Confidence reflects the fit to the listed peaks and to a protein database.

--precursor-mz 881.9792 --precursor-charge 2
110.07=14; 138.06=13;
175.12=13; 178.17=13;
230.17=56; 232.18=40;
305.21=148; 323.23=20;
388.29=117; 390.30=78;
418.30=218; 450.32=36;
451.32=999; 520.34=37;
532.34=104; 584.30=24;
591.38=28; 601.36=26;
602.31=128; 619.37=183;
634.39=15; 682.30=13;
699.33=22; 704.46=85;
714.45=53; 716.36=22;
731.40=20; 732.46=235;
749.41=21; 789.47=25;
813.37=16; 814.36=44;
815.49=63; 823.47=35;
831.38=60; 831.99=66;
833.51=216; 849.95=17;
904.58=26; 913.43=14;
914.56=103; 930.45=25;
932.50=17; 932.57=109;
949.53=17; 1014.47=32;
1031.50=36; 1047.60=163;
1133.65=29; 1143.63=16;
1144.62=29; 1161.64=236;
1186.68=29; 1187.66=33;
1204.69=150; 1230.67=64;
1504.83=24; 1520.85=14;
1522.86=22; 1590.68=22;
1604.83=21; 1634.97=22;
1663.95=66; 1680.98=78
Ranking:
1. (tmtpro)-INSITVDNC(triox)K(tmtpro): 90%
Mods: a TMTpro tag on the N-terminus, trioxidation on C9 and a TMTpro tag on K10
Elemental formula: C61[13C]14H129N15[15N]4O26S
Mass error: +0.6 ppm
Matched intensity: 76%
From protein: Adenylyl cyclase-associated protein 1 (Cap1, Q08163)
Protein positions: 366-375
Species: Rattus norvegicus
Explained peaks: whole tag at 305.21 | a1 at 390.30 | b1 at 418.30 | y1 at 451.32 | b2 at 532.34 | y2-H2O at 584.30 | a3 at 591.38 | b3-H2O at 601.36 | y2 at 602.31 | b3 at 619.37 | y3-NH3 at 699.33 | a4 at 704.46 | b4-H2O at 714.45 | y3 at 716.36 | b4 at 732.46 | y4-H2O at 813.37 | y4-NH3 at 814.36 | b5-H2O at 815.49 | y4 at 831.38 | b5 at 833.51 | a6 at 904.58 | y5-NH3 at 913.43 | b6-H2O at 914.56 | y5 at 930.45 | b6 at 932.57 | y6-NH3 at 1014.47 | y6 at 1031.50 | b7 at 1047.60 | a8 at 1133.65 | b8-H2O at 1143.63 | b8-NH3 at 1144.62 | b8 at 1161.64

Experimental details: Species of origin: Rattus norvegicus. Experimental condition: material: hippocampus; time: aged (70 weeks old at start); tmt mix: ethanol gavage and water gavage rats; fraction: 3. Peptides were generated by digestion with trypsin. Instrument = Q Exactive HF.